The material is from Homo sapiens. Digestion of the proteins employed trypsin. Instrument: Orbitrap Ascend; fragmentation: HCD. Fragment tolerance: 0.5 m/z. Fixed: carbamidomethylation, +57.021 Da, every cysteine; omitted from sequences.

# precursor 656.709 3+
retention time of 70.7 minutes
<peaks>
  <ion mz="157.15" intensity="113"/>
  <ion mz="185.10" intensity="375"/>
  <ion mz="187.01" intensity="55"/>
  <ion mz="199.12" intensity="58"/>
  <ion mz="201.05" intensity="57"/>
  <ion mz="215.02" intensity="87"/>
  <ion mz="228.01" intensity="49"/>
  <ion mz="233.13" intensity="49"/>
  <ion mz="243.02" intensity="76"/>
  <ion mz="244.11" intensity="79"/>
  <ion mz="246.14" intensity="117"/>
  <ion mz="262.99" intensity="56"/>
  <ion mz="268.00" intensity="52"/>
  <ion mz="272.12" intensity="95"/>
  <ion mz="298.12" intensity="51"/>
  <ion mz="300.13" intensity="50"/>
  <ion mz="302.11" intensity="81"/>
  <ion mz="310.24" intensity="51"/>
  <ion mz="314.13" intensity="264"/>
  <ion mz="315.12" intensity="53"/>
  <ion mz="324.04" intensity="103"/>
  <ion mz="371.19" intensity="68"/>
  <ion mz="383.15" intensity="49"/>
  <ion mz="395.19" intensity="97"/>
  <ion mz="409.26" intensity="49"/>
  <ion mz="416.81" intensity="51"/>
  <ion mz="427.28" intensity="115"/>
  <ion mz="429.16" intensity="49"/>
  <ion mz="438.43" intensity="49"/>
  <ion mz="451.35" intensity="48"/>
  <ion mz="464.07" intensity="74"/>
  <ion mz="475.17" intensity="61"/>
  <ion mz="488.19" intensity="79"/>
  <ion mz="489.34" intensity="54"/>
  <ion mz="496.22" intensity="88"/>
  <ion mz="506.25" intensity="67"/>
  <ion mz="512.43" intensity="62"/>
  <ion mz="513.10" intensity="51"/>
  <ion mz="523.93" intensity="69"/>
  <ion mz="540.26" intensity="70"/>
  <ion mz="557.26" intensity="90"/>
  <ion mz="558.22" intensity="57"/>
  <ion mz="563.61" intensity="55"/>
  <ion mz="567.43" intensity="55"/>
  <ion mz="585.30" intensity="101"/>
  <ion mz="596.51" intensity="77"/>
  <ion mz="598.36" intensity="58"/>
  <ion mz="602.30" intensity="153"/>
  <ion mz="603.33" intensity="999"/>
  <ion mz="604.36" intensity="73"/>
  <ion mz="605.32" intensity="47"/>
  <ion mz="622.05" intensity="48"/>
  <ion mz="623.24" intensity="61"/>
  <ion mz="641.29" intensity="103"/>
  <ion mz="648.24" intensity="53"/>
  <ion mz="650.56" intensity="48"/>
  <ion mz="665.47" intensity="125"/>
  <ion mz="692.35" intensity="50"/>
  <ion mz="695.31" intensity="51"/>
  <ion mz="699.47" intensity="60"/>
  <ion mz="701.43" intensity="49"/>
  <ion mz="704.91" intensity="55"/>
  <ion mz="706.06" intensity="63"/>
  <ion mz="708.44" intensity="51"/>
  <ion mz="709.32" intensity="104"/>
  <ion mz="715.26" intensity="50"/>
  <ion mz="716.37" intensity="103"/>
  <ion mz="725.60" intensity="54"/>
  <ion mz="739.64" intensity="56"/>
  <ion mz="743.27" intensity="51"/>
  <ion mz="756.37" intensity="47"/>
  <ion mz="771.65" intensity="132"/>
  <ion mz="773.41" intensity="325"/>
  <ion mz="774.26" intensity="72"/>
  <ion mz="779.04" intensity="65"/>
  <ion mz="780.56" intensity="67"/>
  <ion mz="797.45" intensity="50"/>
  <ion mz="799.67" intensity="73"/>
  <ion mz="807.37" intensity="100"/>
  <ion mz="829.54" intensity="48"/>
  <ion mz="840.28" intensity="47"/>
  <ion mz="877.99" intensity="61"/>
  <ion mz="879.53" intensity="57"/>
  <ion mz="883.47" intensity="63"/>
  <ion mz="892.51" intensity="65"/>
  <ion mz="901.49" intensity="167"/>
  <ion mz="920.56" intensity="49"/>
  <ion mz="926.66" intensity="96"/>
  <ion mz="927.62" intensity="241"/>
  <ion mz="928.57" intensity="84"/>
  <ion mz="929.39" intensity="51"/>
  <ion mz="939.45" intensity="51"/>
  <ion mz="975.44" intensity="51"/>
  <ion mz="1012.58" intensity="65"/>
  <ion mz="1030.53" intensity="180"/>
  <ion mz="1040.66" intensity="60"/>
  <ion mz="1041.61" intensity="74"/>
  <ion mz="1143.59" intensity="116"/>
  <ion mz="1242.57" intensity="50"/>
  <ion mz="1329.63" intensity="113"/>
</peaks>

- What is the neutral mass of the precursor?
  M = (m/z − 1.00728) × 3 = 1967.105 Da.

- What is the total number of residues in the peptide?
  A total of 18 residues.

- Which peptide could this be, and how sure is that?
  LAELLVSVLEQGLPPSHR[Label:13C(6)15N(4)]
ID confidence: near certain, 99%

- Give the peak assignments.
  157.15 a2 | 185.10 y1 or b2 | 302.11 y5^2 | 314.13 b3 | 427.28 b4 | 488.19 y4-18 | 506.25 y4 | 540.26 b5 | 585.30 y5-18 | 598.36 b11^2 | 603.33 y5 | 604.36 y5+i | 665.47 y12^2 | 708.44 b7-18 | 716.37 y6 | 756.37 y7-17 | 771.65 y14^2 or b15-18^2 | 773.41 y7 | 774.26 y7+i | 901.49 y8 | 920.56 b9-18 | 1030.53 y9 | 1143.59 y10 | 1242.57 y11 | 1329.63 y12

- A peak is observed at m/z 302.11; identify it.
  m/z 302.11 is assigned as y5^2, that is, the last 5 residues (PPSHR), charge 2+.

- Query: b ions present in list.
  b3, b4, b5 and b11.

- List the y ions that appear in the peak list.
  y4, y5, y6, y7, y8, y9, y10, y11 and y12.

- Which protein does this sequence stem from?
  Chaperone Ric-8A (RIC8A, Q9NPQ8), residues 46 to 63.